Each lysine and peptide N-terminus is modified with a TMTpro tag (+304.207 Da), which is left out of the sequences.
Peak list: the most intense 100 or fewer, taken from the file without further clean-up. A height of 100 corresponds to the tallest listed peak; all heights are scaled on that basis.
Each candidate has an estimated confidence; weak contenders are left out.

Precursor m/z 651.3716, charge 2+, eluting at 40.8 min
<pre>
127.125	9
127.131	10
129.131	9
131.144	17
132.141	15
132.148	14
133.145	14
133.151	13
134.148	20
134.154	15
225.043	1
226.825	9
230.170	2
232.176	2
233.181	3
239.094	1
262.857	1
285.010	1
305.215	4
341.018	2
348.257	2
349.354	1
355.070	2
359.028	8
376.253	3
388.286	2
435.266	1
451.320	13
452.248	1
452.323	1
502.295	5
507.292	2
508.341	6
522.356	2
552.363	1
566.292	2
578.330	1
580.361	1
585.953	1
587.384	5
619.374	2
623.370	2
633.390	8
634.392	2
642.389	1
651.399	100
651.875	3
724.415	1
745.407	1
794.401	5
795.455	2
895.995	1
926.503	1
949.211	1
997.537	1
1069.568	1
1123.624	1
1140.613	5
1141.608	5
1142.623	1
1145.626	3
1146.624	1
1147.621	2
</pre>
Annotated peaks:
y1 +K 451.320
y2 +G 508.341
y3 +N[+0.9840] 623.370
y4 +T 724.415
y5 +A 795.455
y6 +M 926.503
b1 +A 376.253
b2 +M 507.292
b3 +A 578.330
b5 +TN[+0.9840] 794.401
a1 348.257
whole tag 305.215
reporter 127.125
reporter 127.131
reporter 129.131
reporter 131.144
reporter 132.141
reporter 132.148
reporter 133.145
reporter 133.151
reporter 134.148
reporter 134.154
y1 iso1 452.323
Candidate: AMATN[+0.9840]GK
Probability correct: 99%
Alternative assignments: n/a
Formula: C43[13C]14H98N10[15N]4O17S | Theoretical neutral mass: 1300.7306 Da | Precursor mass error: -1.5 ppm | Explained intensity: 48% | Bonds covered: 6 of 6 | Residues the ladder does not order: none

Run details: Protease: trypsin. The mass spectrometer was Orbitrap Fusion Lumos.